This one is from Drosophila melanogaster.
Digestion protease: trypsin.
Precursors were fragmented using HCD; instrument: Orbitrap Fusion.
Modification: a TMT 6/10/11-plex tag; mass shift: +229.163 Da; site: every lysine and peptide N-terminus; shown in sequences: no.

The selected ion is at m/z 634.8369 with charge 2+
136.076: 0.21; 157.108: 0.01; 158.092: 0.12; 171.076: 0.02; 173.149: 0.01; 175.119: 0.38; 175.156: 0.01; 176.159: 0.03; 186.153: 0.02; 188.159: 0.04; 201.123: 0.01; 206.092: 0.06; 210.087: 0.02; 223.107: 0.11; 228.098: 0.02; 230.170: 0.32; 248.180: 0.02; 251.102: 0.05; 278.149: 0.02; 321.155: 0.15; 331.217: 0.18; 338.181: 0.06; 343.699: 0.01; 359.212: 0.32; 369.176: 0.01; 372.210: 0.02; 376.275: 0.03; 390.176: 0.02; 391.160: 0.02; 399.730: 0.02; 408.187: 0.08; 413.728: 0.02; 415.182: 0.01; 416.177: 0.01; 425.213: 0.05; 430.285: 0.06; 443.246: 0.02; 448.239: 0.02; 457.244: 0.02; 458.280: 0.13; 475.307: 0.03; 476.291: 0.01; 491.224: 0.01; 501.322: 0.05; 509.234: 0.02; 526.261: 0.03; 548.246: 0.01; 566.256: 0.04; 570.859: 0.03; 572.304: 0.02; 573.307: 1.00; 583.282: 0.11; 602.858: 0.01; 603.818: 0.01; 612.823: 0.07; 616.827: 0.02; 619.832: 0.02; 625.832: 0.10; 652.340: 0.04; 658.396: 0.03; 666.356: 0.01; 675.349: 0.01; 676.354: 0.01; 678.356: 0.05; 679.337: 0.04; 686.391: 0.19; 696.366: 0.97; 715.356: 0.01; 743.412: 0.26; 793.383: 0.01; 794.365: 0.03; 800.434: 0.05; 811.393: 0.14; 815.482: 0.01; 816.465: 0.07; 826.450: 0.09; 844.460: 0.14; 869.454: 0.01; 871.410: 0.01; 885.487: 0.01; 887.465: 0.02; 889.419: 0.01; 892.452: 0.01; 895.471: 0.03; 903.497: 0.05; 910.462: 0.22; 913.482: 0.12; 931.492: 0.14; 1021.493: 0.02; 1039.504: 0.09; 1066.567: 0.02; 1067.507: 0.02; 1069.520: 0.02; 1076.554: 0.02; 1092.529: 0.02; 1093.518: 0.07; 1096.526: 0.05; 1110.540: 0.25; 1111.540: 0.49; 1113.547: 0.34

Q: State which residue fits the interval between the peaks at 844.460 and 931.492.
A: The interval measures 87.032 and matches serine (S), residue mass 87.032.

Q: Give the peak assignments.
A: y1 +R (175.119) | y2 +Y (338.181) | y3 +S (425.213) | y4 +T (526.261) | y5 +G (583.282) | y6 +I (696.366) | y7 +D (811.393) | y8 +V (910.462) | b1 +E (359.212) | b2 +V (458.280) | b3 +D (573.307) | b4 +I (686.391) | b5 +G (743.412) | b6 +T (844.460) | b7 +S (931.492) | y1-H2O (157.108) | y1-NH3 (158.092) | y2-NH3 (321.155) | y3-NH3 (408.187) | y4-NH3 (509.234) | y5-NH3 (566.256) | y6-H2O (678.356) | y6-NH3 (679.337) | y7-H2O (793.383) | y7-NH3 (794.365) | y8-H2O (892.452) | b6-H2O (826.450) | b7-H2O (913.482) | b8-H2O (1076.554) | a1 (331.217) | a2 (430.285) | a4 (658.396) | a6 (816.465) | a7 (903.497) | precursor-H2O(2+) (625.832) | SY-CO internal (223.107) | SY internal (251.102) | immonium Y (136.076) | intact tag (230.170)

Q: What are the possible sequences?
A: EVDIGTSYR (confident)

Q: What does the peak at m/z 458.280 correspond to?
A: m/z 458.280, ion b2, the first 2 residues (EV), charge 1+.

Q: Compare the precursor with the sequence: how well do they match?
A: Error -1.5 ppm vs. calculated m/z 634.8378.

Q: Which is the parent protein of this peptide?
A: Crossveinless d (cv-d, Q9VF24), residues 358 to 366.

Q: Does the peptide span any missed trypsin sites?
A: There are none.